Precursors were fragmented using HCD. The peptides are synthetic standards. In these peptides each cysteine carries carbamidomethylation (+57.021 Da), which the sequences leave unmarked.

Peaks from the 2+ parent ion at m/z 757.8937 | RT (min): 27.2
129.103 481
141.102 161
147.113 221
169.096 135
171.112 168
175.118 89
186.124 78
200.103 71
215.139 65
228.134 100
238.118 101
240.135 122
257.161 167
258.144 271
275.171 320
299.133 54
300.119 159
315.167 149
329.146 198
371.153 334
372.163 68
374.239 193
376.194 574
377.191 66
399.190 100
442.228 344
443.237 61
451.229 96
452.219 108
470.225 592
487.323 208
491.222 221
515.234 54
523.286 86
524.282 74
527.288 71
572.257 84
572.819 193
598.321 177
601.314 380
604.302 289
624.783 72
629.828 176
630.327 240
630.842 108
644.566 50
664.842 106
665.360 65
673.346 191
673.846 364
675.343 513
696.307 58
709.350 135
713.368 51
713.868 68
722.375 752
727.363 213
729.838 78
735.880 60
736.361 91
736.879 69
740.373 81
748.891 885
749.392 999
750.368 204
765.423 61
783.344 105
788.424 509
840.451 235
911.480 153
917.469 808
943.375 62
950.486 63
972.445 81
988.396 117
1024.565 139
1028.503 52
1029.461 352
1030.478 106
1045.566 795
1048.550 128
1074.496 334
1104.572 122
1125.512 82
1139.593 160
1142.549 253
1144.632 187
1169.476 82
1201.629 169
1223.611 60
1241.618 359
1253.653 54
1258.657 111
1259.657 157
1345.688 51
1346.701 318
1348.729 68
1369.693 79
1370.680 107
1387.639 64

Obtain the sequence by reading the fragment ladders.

The neutral mass of the precursor (m/z 757.8937, 2+) is 1513.773 Da.

Start at 19.018 (water plus a proton) and follow the y series from the C-terminus:
y1 175.118: +156.100 = R
y3 376.194: +201.076 = a gap consistent with N + S
y4 491.222: +115.028 = D
y5 604.302: +113.080 = L/I
y6 675.343: +71.041 = A
y7 788.424: +113.081 = L/I
y8 917.469: +129.045 = E
y9 1045.566: +128.097 = K
y10 1144.632: +99.066 = V
y11 1259.657: +115.025 = D
y12 1346.701: +87.044 = S
What is left from the last y ion to MH+: 168.08 = a gap consistent with A + P

b series, read from the N-terminus, beginning at a proton (1.007):
b2 169.096: +168.089 = a gap consistent with A + P
b4 371.153: +202.057 = a gap consistent with D + S
b5 470.225: +99.072 = V
b6 598.321: +128.096 = K
b7 727.363: +129.042 = E
b8 840.451: +113.088 = L/I
b9 911.480: +71.029 = A
b10 1024.565: +113.085 = L/I
b11 1139.593: +115.028 = D
b12 1253.653: +114.060 = N
MH+ minus water minus the last b ion: 243.12 = a gap consistent with D + K, or G + W, or R + S

Joining the ladders at b 1253.653 and y 175.118: 87.02 = S

Partial sequence: [168.089 Da]SDVKELALDNSR. Each L may be isoleucine.

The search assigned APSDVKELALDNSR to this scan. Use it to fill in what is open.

AP weighs 168.090, for the gap of 168.089.
Whole peptide: calculated 1513.774 Da, measured 1513.773.

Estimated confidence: confident
Assigned peaks:
  175.118 y1+
  376.194 y3+
  491.222 y4+
  604.302 y5+
  675.343 y6+
  788.424 y7+
  917.469 y8+
  1045.566 y9+
  523.286 y9++
  1144.632 y10+
  572.819 y10++
  1259.657 y11+
  630.327 y11++
  1346.701 y12+
  673.846 y12++
  722.375 y13++
  169.096 b2+
  371.153 b4+
  470.225 b5+
  598.321 b6+
  727.363 b7+
  840.451 b8+
  911.480 b9+
  1024.565 b10+
  1139.593 b11+
  1253.653 b12+
  664.842 y12-H2O++
  713.368 y13-H2O++
  713.868 y13-NH3++
  238.118 b3-H2O+
  452.219 b5-H2O+
  709.350 b7-H2O+
  141.102 a2+
  228.134 a3+
  442.228 a5+
  748.891 parent-H2O++
  749.392 parent-NH3++
  240.135 internal-KE-H2O
  258.144 internal-KE
  300.119 internal-PSD
  399.190 internal-PSDV